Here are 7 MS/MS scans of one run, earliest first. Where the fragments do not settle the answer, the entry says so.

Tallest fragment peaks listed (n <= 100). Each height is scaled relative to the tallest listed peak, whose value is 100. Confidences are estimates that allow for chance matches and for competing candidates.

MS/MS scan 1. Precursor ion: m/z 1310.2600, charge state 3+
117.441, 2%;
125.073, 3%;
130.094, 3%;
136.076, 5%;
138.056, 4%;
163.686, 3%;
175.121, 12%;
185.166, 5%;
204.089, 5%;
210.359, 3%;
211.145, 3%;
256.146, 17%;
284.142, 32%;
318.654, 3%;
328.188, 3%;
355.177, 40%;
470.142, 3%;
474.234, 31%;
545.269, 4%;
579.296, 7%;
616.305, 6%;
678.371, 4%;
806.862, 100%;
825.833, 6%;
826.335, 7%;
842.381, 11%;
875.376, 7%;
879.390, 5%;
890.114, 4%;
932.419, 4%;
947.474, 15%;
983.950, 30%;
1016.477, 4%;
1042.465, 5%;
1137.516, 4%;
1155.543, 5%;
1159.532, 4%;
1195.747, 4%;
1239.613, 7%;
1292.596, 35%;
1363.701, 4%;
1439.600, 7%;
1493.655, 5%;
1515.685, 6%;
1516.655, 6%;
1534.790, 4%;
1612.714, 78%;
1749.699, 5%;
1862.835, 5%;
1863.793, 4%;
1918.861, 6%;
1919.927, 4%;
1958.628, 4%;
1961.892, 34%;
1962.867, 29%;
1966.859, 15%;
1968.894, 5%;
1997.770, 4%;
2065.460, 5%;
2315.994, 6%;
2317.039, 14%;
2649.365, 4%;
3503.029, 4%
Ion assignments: 175.121: y1, 474.234: y4, 545.269: y5, 616.305: y6, 1016.477: y10, 1515.685: y15, 1612.714: y16, 806.862: y16(2+), 842.381: y17(2+), 983.950: y19(2+), 1863.793: b17, 1962.867: b18, 2317.039: b21, 185.166: a2, 211.145: internal-IP, 256.146: internal-PW-CO, 284.142: internal-PW, 355.177: internal-PWA
Proposed peptide: VIPLAQDHEDEN[Deamidated]EEGGEVPWAPPEGSEAAEEAAPSDR
Confidence in the match: 50%
Other contenders: VIPLAQ[Deamidated]DHEDENEEGGEVPWAPPEGSEAAEEAAPSDR (30%); VIPLAQDHEDENEEGGEVPWAPPEGSEAAEEAAPSDR picked at isotope +1 (10%)

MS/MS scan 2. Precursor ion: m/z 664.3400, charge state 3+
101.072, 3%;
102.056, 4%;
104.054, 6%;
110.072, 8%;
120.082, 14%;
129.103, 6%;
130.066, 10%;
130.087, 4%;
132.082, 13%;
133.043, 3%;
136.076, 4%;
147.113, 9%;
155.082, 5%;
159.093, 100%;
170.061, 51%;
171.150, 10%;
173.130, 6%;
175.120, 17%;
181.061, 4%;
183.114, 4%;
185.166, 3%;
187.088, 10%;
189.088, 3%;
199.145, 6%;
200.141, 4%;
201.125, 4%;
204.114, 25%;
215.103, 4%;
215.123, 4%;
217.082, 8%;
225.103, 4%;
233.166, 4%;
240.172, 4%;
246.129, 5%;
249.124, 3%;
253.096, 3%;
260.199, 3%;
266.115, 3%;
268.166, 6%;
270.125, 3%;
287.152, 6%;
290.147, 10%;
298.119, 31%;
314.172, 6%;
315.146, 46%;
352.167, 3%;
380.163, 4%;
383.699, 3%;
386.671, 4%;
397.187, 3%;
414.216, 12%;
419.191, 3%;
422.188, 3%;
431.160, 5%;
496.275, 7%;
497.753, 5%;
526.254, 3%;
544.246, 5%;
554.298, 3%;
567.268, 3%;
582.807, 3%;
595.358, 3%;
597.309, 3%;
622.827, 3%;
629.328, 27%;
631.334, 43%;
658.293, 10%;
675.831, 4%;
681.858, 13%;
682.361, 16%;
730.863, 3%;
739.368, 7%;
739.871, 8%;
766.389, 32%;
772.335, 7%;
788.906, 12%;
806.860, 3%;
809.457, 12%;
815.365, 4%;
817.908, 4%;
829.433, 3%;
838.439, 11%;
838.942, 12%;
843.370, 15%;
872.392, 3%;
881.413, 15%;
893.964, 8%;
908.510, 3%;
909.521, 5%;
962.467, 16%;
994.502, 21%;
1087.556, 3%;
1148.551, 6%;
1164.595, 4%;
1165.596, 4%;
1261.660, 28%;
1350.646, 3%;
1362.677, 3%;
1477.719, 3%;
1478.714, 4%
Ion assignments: 175.120: y1, 290.147: y2, 419.191: y3, 629.328: y5, 766.389: y6, 383.699: y6(2+), 881.413: y7, 994.502: y8, 497.753: y8(2+), 554.298: y9(2+), 582.807: y10(2+), 1261.660: y11, 631.334: y11(2+), 681.858: y12(2+), 739.368: y13(2+), 788.906: y14(2+), 838.439: y15(2+), 315.146: b2, 414.216: b3, 730.863: y13-NH3(2+), 829.433: y15-H2O(2+), 893.964: y16-NH3(2+), 298.119: b2-NH3, 397.187: b3-NH3, 287.152: a2, 155.082: internal-PG, 171.150: internal-VV-CO, 189.088: internal-DT-CO, 199.145: internal-VV, 215.103: internal-VD, 217.082: internal-DT, 253.096: internal-DH, 268.166: internal-PGI, 314.172: internal-VVD, 496.275: internal-PGILD, 101.072: immonium Q, 102.056: immonium E, 110.072: immonium H, 159.093: immonium W, 682.361: y12(2+) 13C, 739.871: y13(2+) 13C, 838.942: y15(2+) 13C
Proposed peptide: WQVVDTPGILDHPLEDR picked at isotope +1
Confidence in the match: 90%
Order not shown by the fragments: W1-Q2, P13-L14

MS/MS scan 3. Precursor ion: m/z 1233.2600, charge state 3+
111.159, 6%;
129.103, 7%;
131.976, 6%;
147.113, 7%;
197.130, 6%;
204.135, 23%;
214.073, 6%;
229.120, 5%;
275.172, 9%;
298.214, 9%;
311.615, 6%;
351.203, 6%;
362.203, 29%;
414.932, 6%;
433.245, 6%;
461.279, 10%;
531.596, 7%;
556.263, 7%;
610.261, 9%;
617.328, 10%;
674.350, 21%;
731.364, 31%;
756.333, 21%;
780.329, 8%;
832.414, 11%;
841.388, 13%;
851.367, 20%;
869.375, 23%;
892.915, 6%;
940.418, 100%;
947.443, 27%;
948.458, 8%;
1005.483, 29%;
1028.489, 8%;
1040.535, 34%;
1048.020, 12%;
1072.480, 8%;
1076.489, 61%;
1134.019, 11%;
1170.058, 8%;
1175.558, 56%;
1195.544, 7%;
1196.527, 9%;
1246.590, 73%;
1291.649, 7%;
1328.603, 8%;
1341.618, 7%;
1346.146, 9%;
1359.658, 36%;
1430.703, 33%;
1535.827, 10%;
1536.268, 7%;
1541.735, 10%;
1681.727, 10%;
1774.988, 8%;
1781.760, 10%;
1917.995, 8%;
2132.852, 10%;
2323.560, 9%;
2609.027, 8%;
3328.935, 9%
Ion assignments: 147.113: y1, 204.135: y2, 275.172: y3, 362.203: y4, 433.245: y5, 617.328: y7, 674.350: y8, 731.364: y9, 832.414: y10, 947.443: y11, 1076.489: y12, 1175.558: y13, 1246.590: y14, 1359.658: y15, 1430.703: y16, 610.261: b7, 869.375: b10, 940.418: b11, 1681.727: b18, 1134.019: b24(2+), 129.103: y1-H2O, 1541.735: y17-NH3, 780.329: b9-H2O, 851.367: b10-H2O, 229.120: internal-EV, 556.263: internal-PLSEE
Proposed peptide: GHGDTAASTAAPLSEEGEVTSGLQALAVEDTGGPSASAGK picked at isotope +1
Confidence in the match: 90%
Order not shown by the fragments: G1-A7, S8-A10, P12-E18, V19-Q24, P34-S35

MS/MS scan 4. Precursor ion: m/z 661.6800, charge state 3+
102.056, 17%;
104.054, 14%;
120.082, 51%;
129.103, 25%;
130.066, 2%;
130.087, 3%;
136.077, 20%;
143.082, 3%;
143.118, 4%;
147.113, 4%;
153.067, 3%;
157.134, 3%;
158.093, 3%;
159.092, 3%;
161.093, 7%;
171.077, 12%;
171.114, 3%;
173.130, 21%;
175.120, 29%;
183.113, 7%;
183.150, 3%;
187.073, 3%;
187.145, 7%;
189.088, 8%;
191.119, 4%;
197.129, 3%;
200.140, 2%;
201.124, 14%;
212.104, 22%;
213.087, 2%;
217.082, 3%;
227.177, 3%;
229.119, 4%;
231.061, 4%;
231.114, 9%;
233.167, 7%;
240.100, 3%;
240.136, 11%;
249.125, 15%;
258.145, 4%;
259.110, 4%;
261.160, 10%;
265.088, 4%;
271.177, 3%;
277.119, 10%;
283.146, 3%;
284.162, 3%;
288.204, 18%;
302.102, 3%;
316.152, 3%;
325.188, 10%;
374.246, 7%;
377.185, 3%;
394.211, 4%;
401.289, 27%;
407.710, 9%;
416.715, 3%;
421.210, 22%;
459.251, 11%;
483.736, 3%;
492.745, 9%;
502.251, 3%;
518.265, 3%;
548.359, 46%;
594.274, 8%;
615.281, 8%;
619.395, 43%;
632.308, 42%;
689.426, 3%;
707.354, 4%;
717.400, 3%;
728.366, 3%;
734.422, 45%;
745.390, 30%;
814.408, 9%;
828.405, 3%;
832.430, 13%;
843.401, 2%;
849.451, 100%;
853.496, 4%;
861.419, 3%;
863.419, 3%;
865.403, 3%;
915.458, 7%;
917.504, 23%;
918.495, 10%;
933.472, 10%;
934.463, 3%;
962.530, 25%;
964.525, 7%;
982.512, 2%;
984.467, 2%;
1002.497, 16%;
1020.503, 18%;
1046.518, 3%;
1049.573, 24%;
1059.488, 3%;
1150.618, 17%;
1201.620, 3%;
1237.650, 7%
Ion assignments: 175.120: y1, 288.204: y2, 401.289: y3, 548.359: y4, 619.395: y5, 734.422: y6, 849.451: y7, 962.530: y8, 1049.573: y9, 1150.618: y10, 1237.650: y11, 258.145: b2, 421.210: b3, 518.265: b4, 632.308: b5, 745.390: b6, 832.430: b7, 416.715: b7(2+), 933.472: b8, 1020.503: b9, 158.093: y1-NH3, 271.177: y2-NH3, 717.400: y6-NH3, 240.136: b2-H2O, 615.281: b5-NH3, 728.366: b6-NH3, 814.408: b7-H2O, 407.710: b7-H2O(2+), 915.458: b8-H2O, 1002.497: b9-H2O, 161.093: internal-ST-CO, 171.077: internal-ST-H2O, 173.130: internal-LS-CO, 183.113: internal-LS-H2O, 187.073: internal-DA, 189.088: internal-ST, 201.124: internal-LS, 212.104: internal-PN, 227.177: internal-LL, 229.119: internal-LD, 231.061: internal-DD, 233.167: internal-FL-CO, 261.160: internal-FL, 302.102: internal-DDA, 316.152: internal-SLD, 325.188: internal-PNL, 374.246: internal-FLL, 102.056: immonium E, 120.082: immonium F, 136.077: immonium Y
Proposed peptide: KEYPNLSTSLDDAFLLR picked at isotope +1
Confidence in the match: 90%
Order not shown by the fragments: K1-E2

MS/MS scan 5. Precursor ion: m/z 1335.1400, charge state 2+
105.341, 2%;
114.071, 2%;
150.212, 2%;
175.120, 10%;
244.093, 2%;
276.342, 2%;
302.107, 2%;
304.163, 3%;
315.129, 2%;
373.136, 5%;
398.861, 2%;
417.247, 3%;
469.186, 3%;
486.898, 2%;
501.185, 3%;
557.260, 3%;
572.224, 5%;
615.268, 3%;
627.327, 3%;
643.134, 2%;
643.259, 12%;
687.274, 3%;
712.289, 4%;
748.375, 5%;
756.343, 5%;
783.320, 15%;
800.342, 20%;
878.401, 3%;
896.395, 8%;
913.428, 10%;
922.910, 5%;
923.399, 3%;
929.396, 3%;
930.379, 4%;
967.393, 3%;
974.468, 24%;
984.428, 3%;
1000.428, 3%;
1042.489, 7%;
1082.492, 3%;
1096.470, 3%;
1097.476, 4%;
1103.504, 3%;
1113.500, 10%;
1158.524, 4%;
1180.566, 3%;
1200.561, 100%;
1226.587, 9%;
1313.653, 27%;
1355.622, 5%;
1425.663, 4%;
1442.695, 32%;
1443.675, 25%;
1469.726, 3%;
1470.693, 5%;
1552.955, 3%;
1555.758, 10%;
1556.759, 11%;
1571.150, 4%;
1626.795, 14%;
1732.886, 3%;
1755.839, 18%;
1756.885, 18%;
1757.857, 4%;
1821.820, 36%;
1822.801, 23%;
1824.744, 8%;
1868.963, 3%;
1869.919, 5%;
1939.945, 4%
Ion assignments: 175.120: y1, 304.163: y2, 417.247: y3, 748.375: y6, 974.468: y8, 1103.504: y9, 1200.561: y10, 1313.653: y11, 1442.695: y12, 1555.758: y13, 1626.795: y14, 1755.839: y15, 1868.963: y16, 1939.945: y17, 615.268: b5, 800.342: b7, 913.428: b8, 1042.489: b9, 1113.500: b10, 1226.587: b11, 1355.622: b12, 1425.663: y12-NH3, 469.186: b4-NH3, 712.289: b6-NH3, 783.320: b7-NH3, 896.395: b8-NH3, 1096.470: b10-NH3, 244.093: internal-EN, 315.129: internal-ENA, 373.136: internal-ENE, 1097.476: b10-NH3 13C, 1556.759: y13 13C
Proposed peptide: IENEENAIEAIELPEPEAMELER picked at isotope +1
Confidence in the match: 90%
Order not shown by the fragments: I1-E5, P16-E17, A18-E20

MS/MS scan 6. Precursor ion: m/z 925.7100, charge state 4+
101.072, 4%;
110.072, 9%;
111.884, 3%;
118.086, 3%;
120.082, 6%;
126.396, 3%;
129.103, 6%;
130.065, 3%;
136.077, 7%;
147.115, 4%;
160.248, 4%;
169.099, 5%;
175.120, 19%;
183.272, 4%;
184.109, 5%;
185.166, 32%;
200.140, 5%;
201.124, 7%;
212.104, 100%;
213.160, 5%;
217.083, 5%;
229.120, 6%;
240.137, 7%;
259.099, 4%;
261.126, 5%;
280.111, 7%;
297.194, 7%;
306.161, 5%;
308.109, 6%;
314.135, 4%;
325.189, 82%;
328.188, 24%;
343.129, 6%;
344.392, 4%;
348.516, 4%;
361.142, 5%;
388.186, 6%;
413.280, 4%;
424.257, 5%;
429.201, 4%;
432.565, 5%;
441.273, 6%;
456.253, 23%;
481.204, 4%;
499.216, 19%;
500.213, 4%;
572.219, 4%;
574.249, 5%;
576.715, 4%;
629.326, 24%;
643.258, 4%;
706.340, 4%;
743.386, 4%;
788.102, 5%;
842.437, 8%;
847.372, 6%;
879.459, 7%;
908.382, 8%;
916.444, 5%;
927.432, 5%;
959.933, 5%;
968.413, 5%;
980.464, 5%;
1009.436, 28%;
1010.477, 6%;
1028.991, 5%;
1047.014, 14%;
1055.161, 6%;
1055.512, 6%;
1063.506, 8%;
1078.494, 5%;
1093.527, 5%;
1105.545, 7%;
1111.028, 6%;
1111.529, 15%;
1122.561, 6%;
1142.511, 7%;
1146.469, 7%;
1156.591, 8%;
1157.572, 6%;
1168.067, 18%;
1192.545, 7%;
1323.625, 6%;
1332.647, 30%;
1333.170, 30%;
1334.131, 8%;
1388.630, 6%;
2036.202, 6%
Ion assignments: 175.120: y1, 306.161: y2, 908.382: y7, 1009.436: y8, 1146.469: y9, 959.933: y16(2+), 1142.511: y19(2+), 1332.647: y23(2+), 1055.161: y28(3+), 213.160: b2, 424.257: b4, 1323.625: y23-H2O(2+), 1388.630: y24-NH3(2+), 185.166: a2, 314.135: internal-PSE, 325.189: internal-IPN, 328.188: internal-VEV, 441.273: internal-LVEV, 101.072: immonium Q, 110.072: immonium H
Proposed peptide: VIPNLPSEGQ[Deamidated]PALVEVHSMEALLQHTSEQEEMR
Confidence in the match: 40%
Other contenders: VIPNLPSEGQPALVEVHSMEALLQ[Deamidated]HTSEQEEMR (25%); VIPNLPSEGQPALVEVHSMEALLQHTSEQEEMR picked at isotope +1 (10%); VIPN[Deamidated]LPSEGQPALVEVHSMEALLQHTSEQEEMR (10%)

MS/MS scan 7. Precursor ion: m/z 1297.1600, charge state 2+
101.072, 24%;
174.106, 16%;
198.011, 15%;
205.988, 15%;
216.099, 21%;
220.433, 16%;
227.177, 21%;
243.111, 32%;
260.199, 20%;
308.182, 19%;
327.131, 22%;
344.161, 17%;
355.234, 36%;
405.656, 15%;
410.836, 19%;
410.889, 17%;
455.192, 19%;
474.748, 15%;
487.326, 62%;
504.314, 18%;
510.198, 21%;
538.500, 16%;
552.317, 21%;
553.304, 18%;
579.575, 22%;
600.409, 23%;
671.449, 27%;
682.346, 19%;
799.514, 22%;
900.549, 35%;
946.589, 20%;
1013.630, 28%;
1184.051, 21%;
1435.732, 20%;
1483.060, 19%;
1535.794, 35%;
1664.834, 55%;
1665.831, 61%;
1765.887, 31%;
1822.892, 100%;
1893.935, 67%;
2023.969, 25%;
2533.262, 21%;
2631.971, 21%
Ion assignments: 260.199: y2, 487.326: y4, 600.409: y5, 671.449: y6, 799.514: y7, 900.549: y8, 1013.630: y9, 1535.794: y13, 1664.834: y14, 1765.887: y15, 1822.892: y16, 1893.935: y17, 1184.051: y21(2+), 227.177: b2, 355.234: b3, 553.304: b5-H2O, 682.346: b6-H2O, 101.072: immonium Q, 1665.831: y14 13C
Proposed peptide: IIQN[Deamidated]TEAGTEDYEDLTQALNLIK
Confidence in the match: 50%
Other contenders: IIQNTEAGTEDYEDLTQALNLIK picked at isotope +1 (45%)

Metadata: The sample was sourced from Homo sapiens. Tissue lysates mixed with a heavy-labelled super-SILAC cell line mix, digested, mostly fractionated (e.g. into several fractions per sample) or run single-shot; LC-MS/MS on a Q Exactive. Recorded for this sample: strain: HMEC; material: cell line. Digestion protease: trypsin. Fragment ions were generated by HCD.